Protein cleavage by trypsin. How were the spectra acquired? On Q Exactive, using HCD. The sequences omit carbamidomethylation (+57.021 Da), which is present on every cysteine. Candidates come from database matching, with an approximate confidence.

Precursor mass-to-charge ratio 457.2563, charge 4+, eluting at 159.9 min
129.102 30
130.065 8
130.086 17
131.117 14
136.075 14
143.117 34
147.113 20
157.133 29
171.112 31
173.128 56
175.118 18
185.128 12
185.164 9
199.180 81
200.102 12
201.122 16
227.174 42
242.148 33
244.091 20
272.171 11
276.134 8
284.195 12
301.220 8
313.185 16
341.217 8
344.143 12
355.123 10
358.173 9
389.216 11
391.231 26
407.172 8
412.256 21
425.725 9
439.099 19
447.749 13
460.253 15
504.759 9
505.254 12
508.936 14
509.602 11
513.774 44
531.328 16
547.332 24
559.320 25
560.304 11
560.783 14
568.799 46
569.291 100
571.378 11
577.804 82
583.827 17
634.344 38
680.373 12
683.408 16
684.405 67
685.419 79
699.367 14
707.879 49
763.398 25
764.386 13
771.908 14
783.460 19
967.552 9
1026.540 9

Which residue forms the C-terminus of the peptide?
Lysine, symbol K.

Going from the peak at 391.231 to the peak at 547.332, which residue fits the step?
The gap comes to 156.101. The residue that fits is arginine (R), residue mass 156.101.

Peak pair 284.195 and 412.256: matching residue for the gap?
It works out to 128.061, which fits glutamine (Q) (residue mass 128.059).

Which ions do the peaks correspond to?
569.291	y9-NH3++
577.804	y9++
707.879	y11++
568.799	y9-H2O++
513.774	y8++
634.344	y10++
143.117	a2
242.148	int(LQ)
171.112	b2
129.102	y1-H2O
157.133	int(AL-CO)
391.231	y3
763.398	y12-NH3++
559.320	b5
547.332	y4
412.256	b4
147.113	y1
244.091	int(QD)
783.460	y6
130.086	y1-NH3
313.185	int(ALQ)
531.328	a5
460.253	int(ALQF)
771.908	y12++
699.367	y11-NH3++
447.749	y7-NH3++
185.128	int(AL)
284.195	b3
389.216	int(LQF)
1026.540	y8
276.134	int(QF)

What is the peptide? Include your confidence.
VALQFLQDQVHRPFK
Reliability: 99%

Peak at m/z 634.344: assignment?
m/z 634.344 is assigned as y10++, that is, the last 10 residues (LQDQVHRPFK), charge 2+.

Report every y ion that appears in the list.
y1, y3, y4, y6, y8, y9, y10, y11 and y12.